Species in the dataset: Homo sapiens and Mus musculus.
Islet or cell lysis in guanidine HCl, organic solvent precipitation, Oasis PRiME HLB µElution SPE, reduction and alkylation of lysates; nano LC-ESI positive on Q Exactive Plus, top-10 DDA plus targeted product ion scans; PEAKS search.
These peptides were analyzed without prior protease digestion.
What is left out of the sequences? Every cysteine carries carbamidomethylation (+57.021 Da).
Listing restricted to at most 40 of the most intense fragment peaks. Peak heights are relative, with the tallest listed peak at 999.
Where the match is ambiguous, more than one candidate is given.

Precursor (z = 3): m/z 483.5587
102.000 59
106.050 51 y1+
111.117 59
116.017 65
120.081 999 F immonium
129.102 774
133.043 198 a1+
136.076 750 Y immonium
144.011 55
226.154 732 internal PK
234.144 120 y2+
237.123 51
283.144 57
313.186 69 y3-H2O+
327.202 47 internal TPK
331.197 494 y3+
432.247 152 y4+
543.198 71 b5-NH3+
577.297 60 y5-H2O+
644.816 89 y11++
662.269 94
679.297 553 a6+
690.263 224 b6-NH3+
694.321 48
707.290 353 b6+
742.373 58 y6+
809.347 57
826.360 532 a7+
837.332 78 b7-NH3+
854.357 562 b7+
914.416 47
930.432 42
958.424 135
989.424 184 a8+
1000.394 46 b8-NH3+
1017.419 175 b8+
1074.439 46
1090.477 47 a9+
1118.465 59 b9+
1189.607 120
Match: CGERGFFYTPKS, probability 99%
Error: -0.8 ppm; Explained intensity: 80%; Cleavages seen: 7 of 11; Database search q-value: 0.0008; Species: Mus musculus; Measured neutral mass: 1447.654 Da; Stretches of unproven order: G2-F6